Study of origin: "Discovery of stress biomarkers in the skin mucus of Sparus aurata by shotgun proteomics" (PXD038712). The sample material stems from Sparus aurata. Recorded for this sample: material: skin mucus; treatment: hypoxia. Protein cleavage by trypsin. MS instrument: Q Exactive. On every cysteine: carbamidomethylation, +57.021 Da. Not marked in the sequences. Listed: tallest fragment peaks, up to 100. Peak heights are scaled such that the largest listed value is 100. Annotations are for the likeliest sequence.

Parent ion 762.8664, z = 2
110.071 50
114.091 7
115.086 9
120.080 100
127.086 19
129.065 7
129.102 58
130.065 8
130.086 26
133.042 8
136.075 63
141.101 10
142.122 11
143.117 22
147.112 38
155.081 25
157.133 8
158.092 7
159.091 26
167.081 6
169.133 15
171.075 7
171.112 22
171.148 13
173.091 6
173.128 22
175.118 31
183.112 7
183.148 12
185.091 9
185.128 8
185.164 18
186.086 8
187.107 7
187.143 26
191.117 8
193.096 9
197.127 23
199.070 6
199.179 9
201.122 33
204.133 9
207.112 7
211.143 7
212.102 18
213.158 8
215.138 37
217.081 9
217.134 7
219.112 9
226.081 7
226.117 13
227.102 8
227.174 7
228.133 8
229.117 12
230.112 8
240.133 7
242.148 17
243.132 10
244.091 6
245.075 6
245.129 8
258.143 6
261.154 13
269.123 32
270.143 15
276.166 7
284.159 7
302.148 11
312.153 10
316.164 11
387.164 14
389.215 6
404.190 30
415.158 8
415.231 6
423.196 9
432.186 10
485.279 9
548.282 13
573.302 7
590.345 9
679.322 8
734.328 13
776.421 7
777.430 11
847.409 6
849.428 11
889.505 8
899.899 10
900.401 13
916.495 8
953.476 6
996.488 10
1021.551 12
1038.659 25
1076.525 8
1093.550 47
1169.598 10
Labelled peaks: y1 +K 147.112, y2 +N 261.154, y5 +GMV 548.282, y6 +M 679.322, y8 +GI 849.428, y9 +F 996.488, y10 +P 1093.550, b2 +GP 155.081, b3 +N 269.123, b4 +Y 432.186, y1-H2O 129.102, y1-NH3 130.086, y10-NH3 1076.525, b4-NH3 415.158, a2 127.086, a4 404.190, int. PFG 302.148, int. PFGI 415.231, immonium F 120.080, immonium Y 136.075
Possible peptides: {"GPNYPFGIMGMVNK": "strong, 90%"}
Mods: none | Monoisotopic mass: 1523.7265 Da | Bonds covered: 9 of 13 | Source protein: Cold shock domain-containing protein E1 (CSDE1, A0A671Y4G4) | Protein positions: 711-724 | Measured neutral mass: 1523.718 Da | Residues whose order the peaks leave open: G1-P2, G7-I8, G10-V12